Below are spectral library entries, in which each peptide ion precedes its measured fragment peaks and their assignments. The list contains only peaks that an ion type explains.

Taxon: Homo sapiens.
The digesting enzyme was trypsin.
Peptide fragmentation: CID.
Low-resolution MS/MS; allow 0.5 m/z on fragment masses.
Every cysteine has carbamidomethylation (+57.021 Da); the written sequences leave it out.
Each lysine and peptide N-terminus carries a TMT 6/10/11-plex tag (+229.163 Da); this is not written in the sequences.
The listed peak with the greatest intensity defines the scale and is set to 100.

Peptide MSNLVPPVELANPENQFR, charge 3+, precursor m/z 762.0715
322.25 / 3.9% = y2+
450.32 / 2.5% = y3+
452.77 / 2.2% = y7++
562.26 / 2.7% = b3+
564.25 / 6.7% = y4+
655.84 / 17.2% = b10++
675.30 / 12.5% = b4+
676.42 / 7.0% = b4+ 13C
691.25 / 22.8% = b11++
693.26 / 3.1% = y5+
747.83 / 33.5% = b12++
774.37 / 100.0% = b5+
775.38 / 56.5% = b5+ 13C
790.29 / 36.5% = y6+
791.32 / 20.0% = y6+ 13C
904.33 / 20.4% = y7+
975.31 / 7.6% = y8+
1067.50 / 2.1% = b8+
1088.40 / 2.4% = y9+
Est. probability: 99%